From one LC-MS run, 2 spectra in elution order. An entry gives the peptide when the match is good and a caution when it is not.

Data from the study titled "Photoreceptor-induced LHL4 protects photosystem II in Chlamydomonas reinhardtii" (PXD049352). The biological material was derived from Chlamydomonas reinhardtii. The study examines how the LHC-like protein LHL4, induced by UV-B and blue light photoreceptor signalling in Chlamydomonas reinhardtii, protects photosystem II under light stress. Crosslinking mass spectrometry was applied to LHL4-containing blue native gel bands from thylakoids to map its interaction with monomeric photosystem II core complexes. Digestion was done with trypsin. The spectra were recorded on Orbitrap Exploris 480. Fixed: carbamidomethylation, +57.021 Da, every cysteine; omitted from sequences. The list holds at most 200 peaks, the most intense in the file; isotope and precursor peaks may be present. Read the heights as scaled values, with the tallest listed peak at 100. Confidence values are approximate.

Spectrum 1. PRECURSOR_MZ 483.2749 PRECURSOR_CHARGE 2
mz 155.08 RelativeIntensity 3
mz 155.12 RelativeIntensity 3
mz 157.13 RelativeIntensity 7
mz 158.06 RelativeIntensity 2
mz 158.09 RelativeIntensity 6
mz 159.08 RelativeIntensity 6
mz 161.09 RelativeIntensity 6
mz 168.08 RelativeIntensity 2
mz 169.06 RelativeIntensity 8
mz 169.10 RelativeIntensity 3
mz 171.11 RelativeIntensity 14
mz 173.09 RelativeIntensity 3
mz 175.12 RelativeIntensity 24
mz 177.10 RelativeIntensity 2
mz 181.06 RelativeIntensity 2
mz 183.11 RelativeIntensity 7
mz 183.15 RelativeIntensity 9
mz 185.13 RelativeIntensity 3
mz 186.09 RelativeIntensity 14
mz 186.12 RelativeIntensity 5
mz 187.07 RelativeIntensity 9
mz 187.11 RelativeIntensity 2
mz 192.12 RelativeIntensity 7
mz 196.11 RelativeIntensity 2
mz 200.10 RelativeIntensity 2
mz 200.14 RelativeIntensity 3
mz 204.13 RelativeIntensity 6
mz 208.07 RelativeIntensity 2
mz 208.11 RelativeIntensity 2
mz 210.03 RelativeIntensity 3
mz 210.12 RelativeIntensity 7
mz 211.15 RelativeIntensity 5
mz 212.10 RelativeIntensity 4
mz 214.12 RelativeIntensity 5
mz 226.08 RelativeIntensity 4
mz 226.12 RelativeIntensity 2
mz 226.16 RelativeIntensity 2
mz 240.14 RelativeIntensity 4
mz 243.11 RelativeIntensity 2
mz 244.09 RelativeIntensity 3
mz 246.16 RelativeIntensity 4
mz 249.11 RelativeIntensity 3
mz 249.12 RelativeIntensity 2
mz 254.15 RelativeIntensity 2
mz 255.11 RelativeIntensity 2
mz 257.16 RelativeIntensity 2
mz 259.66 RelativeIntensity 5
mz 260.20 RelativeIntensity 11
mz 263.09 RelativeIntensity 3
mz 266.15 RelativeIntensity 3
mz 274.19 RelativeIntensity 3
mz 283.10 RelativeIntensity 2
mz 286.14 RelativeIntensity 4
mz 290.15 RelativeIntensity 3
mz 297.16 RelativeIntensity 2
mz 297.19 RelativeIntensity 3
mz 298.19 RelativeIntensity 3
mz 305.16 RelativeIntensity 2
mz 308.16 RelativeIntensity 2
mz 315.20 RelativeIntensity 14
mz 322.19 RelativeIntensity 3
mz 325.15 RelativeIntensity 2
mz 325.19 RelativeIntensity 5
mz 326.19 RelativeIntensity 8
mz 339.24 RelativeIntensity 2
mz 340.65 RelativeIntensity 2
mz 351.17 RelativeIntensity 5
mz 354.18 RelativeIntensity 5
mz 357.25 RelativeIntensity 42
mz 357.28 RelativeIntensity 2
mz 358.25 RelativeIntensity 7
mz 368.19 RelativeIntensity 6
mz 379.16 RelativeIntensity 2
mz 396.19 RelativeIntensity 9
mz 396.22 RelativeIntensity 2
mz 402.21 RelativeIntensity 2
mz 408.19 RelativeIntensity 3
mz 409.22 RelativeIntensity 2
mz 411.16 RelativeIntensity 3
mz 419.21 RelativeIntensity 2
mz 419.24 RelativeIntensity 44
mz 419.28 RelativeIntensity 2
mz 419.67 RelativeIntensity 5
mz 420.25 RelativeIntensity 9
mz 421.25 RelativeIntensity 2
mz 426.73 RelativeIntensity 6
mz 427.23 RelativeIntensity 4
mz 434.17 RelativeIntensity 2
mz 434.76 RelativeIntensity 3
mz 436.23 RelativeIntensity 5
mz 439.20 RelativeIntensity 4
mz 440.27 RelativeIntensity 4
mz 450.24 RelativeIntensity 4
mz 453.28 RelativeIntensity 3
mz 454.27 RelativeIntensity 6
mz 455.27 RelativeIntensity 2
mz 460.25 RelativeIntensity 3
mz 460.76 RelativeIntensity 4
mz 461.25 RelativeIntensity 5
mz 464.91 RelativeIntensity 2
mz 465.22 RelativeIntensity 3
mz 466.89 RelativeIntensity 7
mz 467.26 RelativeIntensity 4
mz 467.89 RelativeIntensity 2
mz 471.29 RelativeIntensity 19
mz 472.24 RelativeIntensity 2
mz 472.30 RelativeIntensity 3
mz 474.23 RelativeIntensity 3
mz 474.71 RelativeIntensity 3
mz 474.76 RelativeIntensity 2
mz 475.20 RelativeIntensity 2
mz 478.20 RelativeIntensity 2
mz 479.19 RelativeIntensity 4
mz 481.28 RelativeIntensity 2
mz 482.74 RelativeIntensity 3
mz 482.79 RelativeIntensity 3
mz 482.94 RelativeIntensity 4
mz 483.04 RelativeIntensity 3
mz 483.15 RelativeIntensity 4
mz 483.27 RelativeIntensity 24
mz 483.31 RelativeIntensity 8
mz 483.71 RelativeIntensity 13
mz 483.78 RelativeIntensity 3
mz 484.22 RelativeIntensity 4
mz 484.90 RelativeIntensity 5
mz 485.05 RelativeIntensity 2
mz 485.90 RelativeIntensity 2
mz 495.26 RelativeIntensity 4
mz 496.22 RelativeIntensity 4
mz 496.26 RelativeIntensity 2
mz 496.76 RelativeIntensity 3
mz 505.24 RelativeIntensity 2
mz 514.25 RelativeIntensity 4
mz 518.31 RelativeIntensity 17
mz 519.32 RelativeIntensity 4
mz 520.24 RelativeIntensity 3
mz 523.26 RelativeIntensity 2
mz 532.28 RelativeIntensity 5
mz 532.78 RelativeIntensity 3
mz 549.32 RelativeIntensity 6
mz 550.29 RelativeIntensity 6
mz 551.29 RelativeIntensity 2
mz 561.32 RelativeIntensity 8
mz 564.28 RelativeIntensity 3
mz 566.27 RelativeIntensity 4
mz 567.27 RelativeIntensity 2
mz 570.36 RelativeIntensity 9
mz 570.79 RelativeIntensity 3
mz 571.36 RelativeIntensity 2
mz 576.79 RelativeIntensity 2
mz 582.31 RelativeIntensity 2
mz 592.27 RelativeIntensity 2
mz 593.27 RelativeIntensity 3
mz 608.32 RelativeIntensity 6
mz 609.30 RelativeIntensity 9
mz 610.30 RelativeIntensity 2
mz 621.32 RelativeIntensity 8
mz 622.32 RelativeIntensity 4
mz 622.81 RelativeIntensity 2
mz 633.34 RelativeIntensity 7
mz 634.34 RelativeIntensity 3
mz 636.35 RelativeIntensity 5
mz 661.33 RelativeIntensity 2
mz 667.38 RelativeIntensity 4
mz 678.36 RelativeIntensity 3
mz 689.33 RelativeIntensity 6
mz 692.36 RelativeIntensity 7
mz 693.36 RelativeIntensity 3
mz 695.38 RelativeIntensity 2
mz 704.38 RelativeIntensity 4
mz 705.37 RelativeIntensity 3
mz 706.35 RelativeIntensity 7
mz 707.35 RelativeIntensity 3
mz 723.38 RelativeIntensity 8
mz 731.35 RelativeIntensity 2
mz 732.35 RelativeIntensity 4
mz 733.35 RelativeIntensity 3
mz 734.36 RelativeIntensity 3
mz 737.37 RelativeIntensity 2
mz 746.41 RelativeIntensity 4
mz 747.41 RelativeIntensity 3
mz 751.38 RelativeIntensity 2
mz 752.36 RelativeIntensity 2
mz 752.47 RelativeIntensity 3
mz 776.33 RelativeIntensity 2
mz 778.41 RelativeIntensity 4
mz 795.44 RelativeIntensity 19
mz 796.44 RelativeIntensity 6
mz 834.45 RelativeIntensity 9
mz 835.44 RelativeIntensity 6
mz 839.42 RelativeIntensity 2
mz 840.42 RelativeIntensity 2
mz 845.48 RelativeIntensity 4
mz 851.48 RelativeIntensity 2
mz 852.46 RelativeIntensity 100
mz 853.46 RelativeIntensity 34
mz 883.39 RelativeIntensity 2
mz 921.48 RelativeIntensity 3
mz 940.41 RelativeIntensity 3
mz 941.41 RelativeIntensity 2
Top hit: IGQN(-nh3)VNPIK (confidence 65%); IGQ(-nh3)NVNPIK (confidence 5%)
The doubt is over which residue is modified.
Fragment assignments, taking the likeliest candidate: y8+ at 852.46; y3+ at 357.25; y8+ iso1 at 853.46; precursor++ at 483.27; y7+ at 795.44; y4+ at 471.29; b2+ at 171.11; y2+ at 260.20; y5+ at 570.36; b4+ at 396.19; b6+ at 609.30; b7+ at 706.35; y3+ iso1 at 358.25; y4-NH3+ at 454.27; y8-NH3+ at 835.44; a4+ at 368.19; b7-NH3+ at 689.33; y7+ iso1 at 796.44; y8++ at 426.73; internal-NPI at 325.19; internal-QN(-nh3)VN at 439.20; y6+ at 667.38; a5+ at 467.26; y7-NH3+ at 778.41; y8++ iso1 at 427.23; b5+ at 495.26; precursor++ iso1 at 483.78; b7+ iso1 at 707.35; y4-H2O+ at 453.28; a7+ at 678.36; y4+ iso1 at 472.30; internal-N(-nh3)VNP at 408.19; b6+ iso1 at 610.30; y5+ iso1 at 571.36; b6-NH3+ at 592.27; y4-NH3+ iso1 at 455.27; internal-GQN(-nh3) at 283.10; internal-QN(-nh3)V at 325.15; b4-NH3+ at 379.16; precursor-NH3++ at 474.76; y3-H2O+ at 339.24

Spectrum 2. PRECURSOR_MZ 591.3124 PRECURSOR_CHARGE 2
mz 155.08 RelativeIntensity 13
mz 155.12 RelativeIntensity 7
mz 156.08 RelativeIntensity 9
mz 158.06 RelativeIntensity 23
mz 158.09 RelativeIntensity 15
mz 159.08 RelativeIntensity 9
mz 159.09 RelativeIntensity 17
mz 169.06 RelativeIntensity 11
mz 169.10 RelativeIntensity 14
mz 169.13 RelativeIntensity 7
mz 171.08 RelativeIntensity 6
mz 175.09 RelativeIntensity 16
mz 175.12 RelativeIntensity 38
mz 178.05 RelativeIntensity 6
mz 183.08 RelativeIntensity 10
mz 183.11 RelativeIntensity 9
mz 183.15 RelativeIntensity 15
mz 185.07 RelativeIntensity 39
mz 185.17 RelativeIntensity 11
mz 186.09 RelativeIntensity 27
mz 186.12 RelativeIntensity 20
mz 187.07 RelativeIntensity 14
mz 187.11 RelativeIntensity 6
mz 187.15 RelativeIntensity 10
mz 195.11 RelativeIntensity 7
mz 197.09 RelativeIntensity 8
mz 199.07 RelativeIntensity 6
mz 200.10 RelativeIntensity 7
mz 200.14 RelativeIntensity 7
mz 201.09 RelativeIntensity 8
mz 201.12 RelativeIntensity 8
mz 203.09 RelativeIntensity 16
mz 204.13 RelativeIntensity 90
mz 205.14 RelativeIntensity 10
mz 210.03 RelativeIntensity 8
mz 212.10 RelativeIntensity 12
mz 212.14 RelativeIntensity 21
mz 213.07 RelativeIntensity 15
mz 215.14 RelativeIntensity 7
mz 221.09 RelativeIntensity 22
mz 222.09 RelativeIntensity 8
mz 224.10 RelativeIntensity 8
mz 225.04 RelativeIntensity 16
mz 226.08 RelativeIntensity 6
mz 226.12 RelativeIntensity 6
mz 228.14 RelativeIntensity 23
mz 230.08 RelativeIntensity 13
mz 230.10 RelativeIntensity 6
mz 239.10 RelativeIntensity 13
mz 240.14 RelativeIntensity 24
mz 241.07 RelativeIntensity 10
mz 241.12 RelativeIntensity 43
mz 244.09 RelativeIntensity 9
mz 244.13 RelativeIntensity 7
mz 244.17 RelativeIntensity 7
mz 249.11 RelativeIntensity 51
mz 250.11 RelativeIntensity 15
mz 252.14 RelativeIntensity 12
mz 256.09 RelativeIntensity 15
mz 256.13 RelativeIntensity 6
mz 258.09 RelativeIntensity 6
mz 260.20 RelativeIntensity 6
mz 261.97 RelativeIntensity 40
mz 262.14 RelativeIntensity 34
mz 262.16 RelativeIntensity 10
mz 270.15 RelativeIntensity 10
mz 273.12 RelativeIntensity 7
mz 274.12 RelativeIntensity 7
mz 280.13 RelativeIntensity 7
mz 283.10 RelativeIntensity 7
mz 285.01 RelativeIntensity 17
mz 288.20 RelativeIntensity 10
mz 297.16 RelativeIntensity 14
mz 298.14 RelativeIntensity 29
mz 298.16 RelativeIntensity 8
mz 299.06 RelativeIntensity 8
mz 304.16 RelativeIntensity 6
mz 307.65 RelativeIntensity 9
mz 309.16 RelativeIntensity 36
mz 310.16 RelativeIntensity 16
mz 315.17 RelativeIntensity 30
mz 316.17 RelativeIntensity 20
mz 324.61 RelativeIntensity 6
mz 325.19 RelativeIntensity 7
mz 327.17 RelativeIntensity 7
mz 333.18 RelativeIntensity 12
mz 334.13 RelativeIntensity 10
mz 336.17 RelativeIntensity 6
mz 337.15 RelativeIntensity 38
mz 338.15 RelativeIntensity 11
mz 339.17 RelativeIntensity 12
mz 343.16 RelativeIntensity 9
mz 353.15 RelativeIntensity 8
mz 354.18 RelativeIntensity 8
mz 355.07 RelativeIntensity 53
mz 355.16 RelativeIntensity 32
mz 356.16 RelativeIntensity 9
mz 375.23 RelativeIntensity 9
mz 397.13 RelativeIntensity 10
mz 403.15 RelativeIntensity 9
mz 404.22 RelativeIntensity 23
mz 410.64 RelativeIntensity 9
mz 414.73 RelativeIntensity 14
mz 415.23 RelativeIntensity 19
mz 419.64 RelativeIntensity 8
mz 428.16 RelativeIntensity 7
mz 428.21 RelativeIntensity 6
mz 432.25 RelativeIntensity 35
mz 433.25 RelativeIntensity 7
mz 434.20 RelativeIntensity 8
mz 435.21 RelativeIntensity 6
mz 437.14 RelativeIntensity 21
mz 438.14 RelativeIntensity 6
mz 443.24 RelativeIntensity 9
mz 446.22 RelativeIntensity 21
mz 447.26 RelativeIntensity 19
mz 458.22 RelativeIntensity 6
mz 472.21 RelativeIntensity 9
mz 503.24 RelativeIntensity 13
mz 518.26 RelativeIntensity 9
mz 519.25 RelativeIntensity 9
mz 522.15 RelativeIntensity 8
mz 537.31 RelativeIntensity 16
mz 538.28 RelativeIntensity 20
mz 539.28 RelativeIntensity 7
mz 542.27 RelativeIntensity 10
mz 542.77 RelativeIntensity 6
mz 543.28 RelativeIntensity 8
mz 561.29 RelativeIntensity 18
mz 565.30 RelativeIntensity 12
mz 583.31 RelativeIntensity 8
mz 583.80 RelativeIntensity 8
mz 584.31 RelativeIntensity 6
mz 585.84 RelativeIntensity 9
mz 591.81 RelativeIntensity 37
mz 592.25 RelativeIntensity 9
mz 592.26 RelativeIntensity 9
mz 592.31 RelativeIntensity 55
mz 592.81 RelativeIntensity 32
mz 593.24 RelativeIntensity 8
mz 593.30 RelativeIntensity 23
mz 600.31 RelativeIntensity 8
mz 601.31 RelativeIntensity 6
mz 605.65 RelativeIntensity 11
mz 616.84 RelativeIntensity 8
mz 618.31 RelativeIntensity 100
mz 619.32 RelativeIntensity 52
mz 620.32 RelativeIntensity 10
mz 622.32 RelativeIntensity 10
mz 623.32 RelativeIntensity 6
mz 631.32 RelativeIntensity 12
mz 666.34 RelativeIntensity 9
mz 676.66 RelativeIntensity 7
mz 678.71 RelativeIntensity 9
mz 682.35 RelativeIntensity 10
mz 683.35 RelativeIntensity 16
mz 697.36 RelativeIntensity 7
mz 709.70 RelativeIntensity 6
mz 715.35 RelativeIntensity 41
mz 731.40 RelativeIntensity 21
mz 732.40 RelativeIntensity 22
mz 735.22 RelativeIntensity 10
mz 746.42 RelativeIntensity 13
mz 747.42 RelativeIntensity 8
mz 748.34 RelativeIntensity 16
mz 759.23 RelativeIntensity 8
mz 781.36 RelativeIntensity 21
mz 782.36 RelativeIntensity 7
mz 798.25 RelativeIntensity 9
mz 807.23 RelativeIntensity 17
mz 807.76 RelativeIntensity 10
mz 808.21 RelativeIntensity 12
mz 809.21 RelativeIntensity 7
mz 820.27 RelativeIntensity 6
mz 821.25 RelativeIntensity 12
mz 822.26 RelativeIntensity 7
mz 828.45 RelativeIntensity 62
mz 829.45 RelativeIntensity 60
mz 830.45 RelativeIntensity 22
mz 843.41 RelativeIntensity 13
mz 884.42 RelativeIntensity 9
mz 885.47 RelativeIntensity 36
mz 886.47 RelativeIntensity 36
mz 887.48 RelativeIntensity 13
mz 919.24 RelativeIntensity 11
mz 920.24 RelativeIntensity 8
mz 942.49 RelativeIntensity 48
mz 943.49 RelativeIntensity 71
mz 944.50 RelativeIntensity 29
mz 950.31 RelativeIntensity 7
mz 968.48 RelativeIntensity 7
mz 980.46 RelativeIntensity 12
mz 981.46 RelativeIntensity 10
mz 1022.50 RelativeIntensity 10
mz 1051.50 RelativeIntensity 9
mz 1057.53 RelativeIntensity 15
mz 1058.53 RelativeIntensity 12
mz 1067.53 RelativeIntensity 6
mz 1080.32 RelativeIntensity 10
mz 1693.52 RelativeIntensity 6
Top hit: (+26)-VNGGPLGEGLDK (confidence 85%)
Fragment assignments: y6+ at 618.31; y8+ at 828.45; y8+ iso1 at 829.45; y6+ iso1 at 619.32; y10+ at 942.49; b4-NH3+ at 337.15; y9+ iso1 at 886.47; y9+ at 885.47; y4+ at 432.25; y2+ at 262.14; b2+ at 240.14; y8+ iso2 at 830.45; a2+ at 212.14; y7+ at 731.40; y5+ at 561.29; y8++ at 414.73; b3+ at 297.16; y9+ iso2 at 887.48; internal-GGP at 212.10; b4-NH3+ iso1 at 338.15; y6+ iso2 at 620.32; y9++ at 443.24; internal-GEG at 244.09; y3+ at 375.23; b4+ at 354.18; y6-H2O+ at 600.31; b5-NH3+ at 434.20; y5-H2O+ at 543.28; b3-NH3+ at 280.13; y2-H2O+ at 244.13; internal-GGPL at 325.19; y4+ iso1 at 433.25; internal-GEG-H2O at 226.08; y6-H2O+ iso1 at 601.31; b4-H2O+ at 336.17